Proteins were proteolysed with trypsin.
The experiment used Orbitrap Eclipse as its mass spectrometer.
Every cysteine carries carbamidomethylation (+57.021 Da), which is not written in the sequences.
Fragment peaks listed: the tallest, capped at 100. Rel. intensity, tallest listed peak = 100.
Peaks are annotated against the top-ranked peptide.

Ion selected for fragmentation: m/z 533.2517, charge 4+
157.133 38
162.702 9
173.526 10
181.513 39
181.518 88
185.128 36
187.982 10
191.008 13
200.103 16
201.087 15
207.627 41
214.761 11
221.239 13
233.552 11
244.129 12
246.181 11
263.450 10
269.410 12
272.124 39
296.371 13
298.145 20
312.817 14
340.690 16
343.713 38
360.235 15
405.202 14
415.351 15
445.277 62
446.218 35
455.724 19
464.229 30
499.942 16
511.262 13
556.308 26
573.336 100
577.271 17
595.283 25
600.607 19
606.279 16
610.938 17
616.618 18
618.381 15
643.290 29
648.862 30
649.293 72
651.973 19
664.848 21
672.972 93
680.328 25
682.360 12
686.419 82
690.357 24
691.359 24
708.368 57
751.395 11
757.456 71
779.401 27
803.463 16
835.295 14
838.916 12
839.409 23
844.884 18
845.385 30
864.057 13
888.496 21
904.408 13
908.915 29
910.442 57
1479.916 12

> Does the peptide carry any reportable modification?
Yes, namely oxidation on M15.

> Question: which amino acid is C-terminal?
Lysine (K).

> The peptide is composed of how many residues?
It has 17 residues.

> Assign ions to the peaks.
| m/z | ion |
|---|---|
| 680.328 | y5+ |
| 779.401 | y6+ +V |
| 910.442 | y7+ +M |
| 455.724 | y7++ |
| 577.271 | y9++ +QD |
| 844.884 | y13++ |
| 908.915 | y14++ +Q |
| 606.279 | y14+++ |
| 649.293 | y15+++ +E |
| 672.972 | y16+++ +A |
| 185.128 | b2+ +IA |
| 157.133 | a2+ |
| 845.385 | y13++ iso1 |

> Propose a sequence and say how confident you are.
  IAEQSERYQDMVEEM(ox)KK, probability 99%

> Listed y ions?
y5, y6, y7, y9, y13, y14, y15 and y16.

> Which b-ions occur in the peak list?
b2.

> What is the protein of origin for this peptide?
14-3-3-like protein (erb14, Q7X7A7), residues 16 to 32.

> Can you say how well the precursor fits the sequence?
Error in ppm: +0.4 (calculated m/z 533.2515).